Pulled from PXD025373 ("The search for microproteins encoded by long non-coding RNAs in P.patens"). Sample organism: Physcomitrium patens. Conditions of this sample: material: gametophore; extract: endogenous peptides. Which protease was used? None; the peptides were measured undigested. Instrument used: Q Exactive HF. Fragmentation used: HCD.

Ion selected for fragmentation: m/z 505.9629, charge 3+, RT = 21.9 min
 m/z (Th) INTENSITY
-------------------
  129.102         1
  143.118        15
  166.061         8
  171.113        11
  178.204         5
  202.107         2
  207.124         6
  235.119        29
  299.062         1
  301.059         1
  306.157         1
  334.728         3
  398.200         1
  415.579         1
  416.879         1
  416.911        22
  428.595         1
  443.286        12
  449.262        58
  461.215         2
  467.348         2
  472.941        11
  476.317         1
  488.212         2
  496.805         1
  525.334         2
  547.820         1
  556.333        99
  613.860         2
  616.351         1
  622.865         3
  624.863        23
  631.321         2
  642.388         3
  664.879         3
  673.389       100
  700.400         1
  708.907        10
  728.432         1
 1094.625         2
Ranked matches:
  VAPHPEVRQRLLT (90%)
Modifications: none | Theoretical neutral mass: 1514.8681 Da | Explained intensity: 90% | Taxon: Physcomitrium patens
Assignments: 673.389 is y11++ | 556.333 is y9++ | 449.262 is y11+++ | 235.119 is internal PH | 624.863 is y10++ | 416.911 is y10+++ | 143.118 is a2 | 443.286 is y7++ | 472.941 is y12+++ | 171.113 is b2 | 708.907 is y12++ | 207.124 is internal PH-CO | 664.879 is y11-NH3++ | 631.321 is b6 | 1094.625 is y9-NH3 | 461.215 is internal PHPE | 700.400 is y12-NH3++ | 306.157 is internal APH | 616.351 is y10-NH3++ | 547.820 is y9-NH3++